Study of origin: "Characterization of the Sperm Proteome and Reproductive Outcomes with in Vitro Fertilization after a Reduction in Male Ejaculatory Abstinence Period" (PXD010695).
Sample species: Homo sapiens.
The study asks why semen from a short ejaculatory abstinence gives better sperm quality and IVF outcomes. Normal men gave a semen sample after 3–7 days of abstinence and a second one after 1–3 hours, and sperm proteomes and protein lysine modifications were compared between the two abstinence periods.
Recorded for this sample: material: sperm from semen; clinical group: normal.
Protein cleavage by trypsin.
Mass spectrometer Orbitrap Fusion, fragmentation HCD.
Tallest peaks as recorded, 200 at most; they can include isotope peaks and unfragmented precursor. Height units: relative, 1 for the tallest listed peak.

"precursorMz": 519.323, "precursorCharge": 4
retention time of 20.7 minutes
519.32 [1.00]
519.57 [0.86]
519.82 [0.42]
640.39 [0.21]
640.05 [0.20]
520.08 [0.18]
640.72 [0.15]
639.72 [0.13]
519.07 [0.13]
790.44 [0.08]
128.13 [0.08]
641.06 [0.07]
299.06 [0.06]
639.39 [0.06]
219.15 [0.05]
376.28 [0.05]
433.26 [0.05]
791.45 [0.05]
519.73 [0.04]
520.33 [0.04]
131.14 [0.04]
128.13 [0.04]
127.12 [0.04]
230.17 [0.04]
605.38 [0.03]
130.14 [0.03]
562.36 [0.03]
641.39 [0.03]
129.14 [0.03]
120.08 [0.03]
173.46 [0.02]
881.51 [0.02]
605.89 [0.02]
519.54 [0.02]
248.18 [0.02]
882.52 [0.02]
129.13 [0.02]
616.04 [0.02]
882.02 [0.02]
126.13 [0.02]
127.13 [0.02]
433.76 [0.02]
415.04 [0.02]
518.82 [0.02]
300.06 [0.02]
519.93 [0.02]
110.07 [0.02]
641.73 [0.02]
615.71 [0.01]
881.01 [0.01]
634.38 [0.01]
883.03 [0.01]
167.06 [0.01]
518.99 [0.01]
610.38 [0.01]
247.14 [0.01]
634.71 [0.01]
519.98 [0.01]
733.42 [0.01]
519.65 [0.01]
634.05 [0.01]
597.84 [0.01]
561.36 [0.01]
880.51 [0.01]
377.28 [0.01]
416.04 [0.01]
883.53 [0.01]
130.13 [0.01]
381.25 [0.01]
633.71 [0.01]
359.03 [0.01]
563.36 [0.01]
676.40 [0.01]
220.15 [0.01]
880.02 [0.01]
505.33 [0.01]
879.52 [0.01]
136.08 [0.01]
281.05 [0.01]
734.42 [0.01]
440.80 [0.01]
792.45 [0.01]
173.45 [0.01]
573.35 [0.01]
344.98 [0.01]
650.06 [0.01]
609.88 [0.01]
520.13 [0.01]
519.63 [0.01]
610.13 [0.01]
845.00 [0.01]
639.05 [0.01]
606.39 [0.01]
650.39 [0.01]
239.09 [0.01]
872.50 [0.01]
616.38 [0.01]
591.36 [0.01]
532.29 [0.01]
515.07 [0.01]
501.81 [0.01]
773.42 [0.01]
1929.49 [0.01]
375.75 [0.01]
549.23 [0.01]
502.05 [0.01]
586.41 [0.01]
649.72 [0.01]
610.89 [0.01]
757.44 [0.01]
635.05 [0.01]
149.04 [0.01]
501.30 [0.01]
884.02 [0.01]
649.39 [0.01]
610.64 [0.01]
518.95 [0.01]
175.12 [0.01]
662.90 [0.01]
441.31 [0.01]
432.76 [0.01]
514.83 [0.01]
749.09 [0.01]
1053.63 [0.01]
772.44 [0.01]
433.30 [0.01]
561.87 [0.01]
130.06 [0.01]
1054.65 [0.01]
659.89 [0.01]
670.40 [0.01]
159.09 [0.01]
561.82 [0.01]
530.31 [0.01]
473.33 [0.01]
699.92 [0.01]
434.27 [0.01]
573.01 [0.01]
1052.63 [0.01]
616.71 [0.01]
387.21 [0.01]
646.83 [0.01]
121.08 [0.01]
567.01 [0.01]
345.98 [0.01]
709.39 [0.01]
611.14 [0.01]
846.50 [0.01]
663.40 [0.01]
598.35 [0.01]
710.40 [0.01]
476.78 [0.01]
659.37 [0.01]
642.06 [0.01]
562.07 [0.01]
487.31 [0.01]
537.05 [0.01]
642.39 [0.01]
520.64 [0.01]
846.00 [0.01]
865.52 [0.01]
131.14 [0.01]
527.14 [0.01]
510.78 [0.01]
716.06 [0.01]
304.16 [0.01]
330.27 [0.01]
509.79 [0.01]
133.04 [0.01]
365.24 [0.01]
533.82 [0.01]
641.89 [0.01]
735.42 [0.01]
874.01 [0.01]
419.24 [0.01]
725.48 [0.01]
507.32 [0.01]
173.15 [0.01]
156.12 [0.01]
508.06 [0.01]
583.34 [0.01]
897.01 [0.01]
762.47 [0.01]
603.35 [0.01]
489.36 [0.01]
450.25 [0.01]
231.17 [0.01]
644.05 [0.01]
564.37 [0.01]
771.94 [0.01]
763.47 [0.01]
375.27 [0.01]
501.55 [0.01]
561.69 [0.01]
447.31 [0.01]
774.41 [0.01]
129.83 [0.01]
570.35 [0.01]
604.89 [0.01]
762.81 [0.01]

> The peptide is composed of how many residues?
9 residues long.

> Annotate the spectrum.
519.32 [p^4] | 519.57 [p^4 isotope] | 128.13 [reporter ion] | 376.28 [y1] | 433.26 [b3^2] | 131.14 [reporter ion] | 128.13 [reporter ion] | 127.12 [reporter ion] | 230.17 [whole tag] | 605.38 [y6^2] | 130.14 [reporter ion] | 129.14 [reporter ion] | 120.08 [imm. F] | 605.89 [y6^2 isotope] | 129.13 [reporter ion] | 126.13 [reporter ion] | 127.13 [reporter ion] | 433.76 [b3^2 isotope] | 597.84 [b6^2] | 561.36 [y8^3] | 377.28 [y1 isotope] | 130.13 [reporter ion] | 505.33 [y4^2] | 136.08 [imm. Y] | 440.80 [y3^2] | 606.39 [y6^2 2nd isotope] | 515.07 [p-17^4] | 375.75 [b2^2] | 662.90 [y7^2] | 441.31 [y3^2 isotope] | 514.83 [p-18^4] | 561.87 [y5^2] | 434.27 [b3^2 2nd isotope] | 121.08 [imm. F isotope] | 567.01 [b8^3] | 663.40 [y7^2 isotope] | 598.35 [b6^2 isotope] | 476.78 [b4^2] | 865.52 [b3] | 131.14 [reporter ion] | 365.24 [a1] | 231.17 [whole tag isotope] | 561.69 [y8^3 isotope]

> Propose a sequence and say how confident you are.
[+229.1629]-YK[+229.1629]DSIEFK[+229.1629]K[+229.1629] 99%

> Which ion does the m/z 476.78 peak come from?
The ion observed at m/z 476.78 is b4^2. It represents the first 4 residues (YKDS), charge 2+.

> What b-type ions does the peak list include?
b2, b3, b4, b6 and b8.